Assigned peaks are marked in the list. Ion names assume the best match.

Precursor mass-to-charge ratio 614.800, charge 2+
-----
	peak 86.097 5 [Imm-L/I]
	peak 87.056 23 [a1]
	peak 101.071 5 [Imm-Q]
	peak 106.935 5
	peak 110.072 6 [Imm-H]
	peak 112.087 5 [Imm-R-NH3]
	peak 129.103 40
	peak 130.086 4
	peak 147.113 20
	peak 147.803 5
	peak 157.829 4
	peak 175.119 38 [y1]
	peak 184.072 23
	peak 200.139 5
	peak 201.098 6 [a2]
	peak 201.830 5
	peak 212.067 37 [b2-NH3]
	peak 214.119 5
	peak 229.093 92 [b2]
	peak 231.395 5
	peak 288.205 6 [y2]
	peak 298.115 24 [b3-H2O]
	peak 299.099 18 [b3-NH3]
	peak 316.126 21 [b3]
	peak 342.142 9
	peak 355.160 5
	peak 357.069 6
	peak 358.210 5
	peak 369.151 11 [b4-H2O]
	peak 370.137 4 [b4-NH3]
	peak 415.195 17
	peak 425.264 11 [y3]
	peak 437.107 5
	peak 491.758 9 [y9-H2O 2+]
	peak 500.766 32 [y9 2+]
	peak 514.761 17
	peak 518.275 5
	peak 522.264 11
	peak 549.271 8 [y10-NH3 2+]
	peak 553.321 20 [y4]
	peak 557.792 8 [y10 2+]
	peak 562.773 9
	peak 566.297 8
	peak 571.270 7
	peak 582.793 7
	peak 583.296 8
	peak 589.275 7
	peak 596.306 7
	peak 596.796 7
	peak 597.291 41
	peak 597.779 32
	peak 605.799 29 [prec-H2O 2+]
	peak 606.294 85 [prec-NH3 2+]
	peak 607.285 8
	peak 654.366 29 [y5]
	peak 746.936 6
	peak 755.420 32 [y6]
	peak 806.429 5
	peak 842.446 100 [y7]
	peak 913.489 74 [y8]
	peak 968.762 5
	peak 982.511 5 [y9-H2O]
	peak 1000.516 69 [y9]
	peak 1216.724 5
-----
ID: NNSASTTQHLR
Probability correct: 90%
Could also be: none in contention
PTMs: none | Calculated mass: 1227.5956 Da | Matched intensity: 69% | Bonds covered: 10 of 10 | From protein: Centrosomal protein of 192 kDa (CEP192, Q8TEP8) | Location: 1791-1801 | Protein's organism: Homo sapiens | Precursor neutral mass: 1227.585 Da | Order taken from the database: none

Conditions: The sample comes from Homo sapiens. The fragments were produced by HCD.